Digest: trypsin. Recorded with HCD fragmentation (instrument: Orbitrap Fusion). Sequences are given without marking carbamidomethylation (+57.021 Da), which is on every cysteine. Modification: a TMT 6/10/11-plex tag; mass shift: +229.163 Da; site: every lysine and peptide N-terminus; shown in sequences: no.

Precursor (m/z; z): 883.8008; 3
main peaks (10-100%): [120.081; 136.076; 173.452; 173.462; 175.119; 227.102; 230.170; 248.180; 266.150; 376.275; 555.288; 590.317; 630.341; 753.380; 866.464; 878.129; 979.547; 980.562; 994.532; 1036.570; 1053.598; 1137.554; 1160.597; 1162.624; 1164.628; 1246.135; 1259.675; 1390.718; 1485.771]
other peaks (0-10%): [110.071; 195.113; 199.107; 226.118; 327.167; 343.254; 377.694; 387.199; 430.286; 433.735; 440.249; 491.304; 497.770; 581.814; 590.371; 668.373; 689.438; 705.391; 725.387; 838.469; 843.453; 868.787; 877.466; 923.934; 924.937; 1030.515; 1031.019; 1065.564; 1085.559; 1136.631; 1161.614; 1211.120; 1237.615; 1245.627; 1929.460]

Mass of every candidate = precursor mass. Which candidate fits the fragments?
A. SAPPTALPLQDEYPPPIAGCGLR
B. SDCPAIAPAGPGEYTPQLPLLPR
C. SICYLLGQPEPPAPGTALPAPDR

C; SICYLLGQPEPPAPGTALPAPDR.

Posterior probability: 98%
Fragment assignments: {"630.341": "y13^2+", "1259.675": "y13", "866.464": "b5", "753.380": "b4", "1164.628": "b8", "994.532": "y10", "979.547": "b6", "230.170": "tag ion", "1485.771": "y15", "1036.570": "b7", "555.288": "y5", "1162.624": "y12", "136.076": "imm. Y", "266.150": "PPA internal", "1390.718": "b10", "590.317": "b3", "227.102": "PE internal", "175.119": "y1", "878.129": "parent-17^3+", "1136.631": "a8", "1065.564": "y11", "497.770": "y10^2+", "838.469": "a5", "725.387": "a4", "195.113": "PP internal", "199.107": "PE-28 internal", "668.373": "y6", "327.167": "APGT internal", "226.118": "QP internal", "387.199": "y3", "440.249": "PGTAL internal", "581.814": "y12^2+", "430.286": "b2"}